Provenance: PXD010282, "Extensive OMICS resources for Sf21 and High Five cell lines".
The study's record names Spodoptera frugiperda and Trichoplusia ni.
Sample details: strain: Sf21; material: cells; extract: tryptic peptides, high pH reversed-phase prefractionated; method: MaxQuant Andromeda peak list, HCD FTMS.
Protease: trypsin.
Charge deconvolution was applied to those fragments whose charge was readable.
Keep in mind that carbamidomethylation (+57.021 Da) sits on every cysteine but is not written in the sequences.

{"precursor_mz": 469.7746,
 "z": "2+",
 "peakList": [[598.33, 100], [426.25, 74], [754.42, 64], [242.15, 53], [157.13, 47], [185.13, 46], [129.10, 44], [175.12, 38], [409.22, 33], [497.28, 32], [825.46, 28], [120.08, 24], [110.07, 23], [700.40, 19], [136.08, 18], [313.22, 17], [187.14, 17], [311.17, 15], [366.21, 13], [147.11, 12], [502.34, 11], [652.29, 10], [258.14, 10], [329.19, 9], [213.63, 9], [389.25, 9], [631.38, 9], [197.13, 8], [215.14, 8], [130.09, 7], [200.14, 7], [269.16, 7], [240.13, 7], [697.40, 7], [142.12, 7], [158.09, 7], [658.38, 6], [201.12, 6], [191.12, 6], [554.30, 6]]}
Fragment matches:
157.13	a2+
158.09	y1-NH3+
175.12	y1+
185.13	b2+
201.12	int VT
242.15	b3+
329.19	y3+
409.22	y4-NH3+
426.25	y4+
497.28	y5+
598.33	y6+
697.40	y7+
754.42	y8+
825.46	y9+
Best hit: IAGVTAPPGR, 0.99
Explained intensity: 62% | Bond coverage: 8 of 9 | Peptide ends: one end was not made by the enzyme